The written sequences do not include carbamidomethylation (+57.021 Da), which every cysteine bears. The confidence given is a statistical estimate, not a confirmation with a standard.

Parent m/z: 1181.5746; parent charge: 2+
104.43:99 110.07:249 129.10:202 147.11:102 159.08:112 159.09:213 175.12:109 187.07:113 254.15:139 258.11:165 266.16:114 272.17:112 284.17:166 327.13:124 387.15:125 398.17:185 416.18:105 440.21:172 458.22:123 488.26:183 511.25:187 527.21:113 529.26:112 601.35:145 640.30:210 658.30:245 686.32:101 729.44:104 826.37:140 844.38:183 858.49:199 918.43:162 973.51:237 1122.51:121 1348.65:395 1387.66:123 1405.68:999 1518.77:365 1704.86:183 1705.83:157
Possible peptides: {"GTIDAAEWIGPYDDEKLGFHK": "99%"}
PTMs: none
Formula: C108H156N26O34
Monoisotopic mass: 2361.1277 Da
Matched intensity: 79%
Bond coverage: 14 of 20
Species: Bordetella bronchiseptica
Explained peaks: 110.07: H immonium; 129.10: y(1)-H2O; 147.11: y(1); 159.08: b(2); 159.09: W immonium; 187.07: int DA; 254.15: b(3)-H2O; 258.11: int DAA; 266.16: y(2)-H2O; 284.17: y(2); 387.15: int DAAE; 440.21: b(5)-H2O; 458.22: b(5); 488.26: y(4); 511.25: b(6)-H2O; 529.26: b(6); 601.35: y(5); 640.30: b(7)-H2O; 658.30: b(7); 729.44: y(6); 826.37: b(8)-H2O; 844.38: b(8); 858.49: y(7); 973.51: y(8); 1348.65: y(11); 1387.66: y(12)-H2O; 1405.68: y(12); 1518.77: y(13)

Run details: Sampled organism(s): Bordetella bronchiseptica. The study examines how Bordetella species cope with copper excess. Bacteria grown in Stainer-Scholte medium with or without 2 mM CuSO4 were analysed by shotgun proteomics of soluble and insoluble fractions to find copper-induced proteins. French press lysis; ultracentrifugation into soluble and insoluble fractions; short SDS-PAGE stacking, one gel slice per sample, in-gel trypsin digestion; nanoLC C18 500 mm, 170 min gradient; Q Exactive HCD top-15 DDA. Recorded for this sample: material: cells; medium: Stainer-Scholte medium. Proteolytic enzyme: trypsin. Measurements were performed with Q Exactive as the instrument.